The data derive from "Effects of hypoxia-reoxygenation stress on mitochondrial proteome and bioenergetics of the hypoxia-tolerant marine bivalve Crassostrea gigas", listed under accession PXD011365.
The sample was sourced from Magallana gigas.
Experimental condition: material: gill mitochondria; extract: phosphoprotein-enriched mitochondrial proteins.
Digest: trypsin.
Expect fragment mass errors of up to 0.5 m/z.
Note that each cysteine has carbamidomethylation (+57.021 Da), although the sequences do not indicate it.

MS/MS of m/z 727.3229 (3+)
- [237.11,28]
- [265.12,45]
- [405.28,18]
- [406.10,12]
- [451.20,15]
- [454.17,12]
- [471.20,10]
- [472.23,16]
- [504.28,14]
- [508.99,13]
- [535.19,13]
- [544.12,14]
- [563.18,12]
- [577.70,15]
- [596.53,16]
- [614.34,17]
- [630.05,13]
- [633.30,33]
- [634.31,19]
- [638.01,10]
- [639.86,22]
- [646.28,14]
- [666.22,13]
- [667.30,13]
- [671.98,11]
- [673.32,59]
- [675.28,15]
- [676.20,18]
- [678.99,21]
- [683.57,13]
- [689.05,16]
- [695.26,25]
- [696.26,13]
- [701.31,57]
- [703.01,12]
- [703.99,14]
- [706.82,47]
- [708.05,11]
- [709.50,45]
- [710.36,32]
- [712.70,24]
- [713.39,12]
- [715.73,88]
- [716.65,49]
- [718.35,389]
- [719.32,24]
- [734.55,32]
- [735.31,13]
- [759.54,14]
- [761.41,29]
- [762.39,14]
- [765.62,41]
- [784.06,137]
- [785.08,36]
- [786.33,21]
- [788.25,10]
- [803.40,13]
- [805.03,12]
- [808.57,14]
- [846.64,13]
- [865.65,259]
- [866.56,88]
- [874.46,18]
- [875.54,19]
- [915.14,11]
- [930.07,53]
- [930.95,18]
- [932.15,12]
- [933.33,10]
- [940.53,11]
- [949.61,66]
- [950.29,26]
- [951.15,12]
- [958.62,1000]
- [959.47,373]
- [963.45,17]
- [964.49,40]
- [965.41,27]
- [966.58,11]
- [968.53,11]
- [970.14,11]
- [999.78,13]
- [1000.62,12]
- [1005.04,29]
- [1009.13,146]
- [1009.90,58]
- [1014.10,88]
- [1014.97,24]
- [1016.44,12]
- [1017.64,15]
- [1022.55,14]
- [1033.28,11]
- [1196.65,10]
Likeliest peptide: YTGEYVCQYTENSLHTSK
Assignment confidence: 0.99
Modifications: only the fixed ones; Molecular formula: C94H138N24O34S; Theoretical neutral mass: 2178.9528 Da; Precursor mass error: -2.7 ppm; Explained intensity: 42%; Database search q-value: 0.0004; Residues the ladder does not order: C7-K18
Matched peaks: a2 237.11, b2 265.12, b6-H2O 695.26, b6-H2O 13C 696.26, y12++ 734.55, y13++ 784.06, y14++ 865.65, y15++ 930.07, y16-H2O++ 949.61, y16++ 958.62, y17++ 1009.13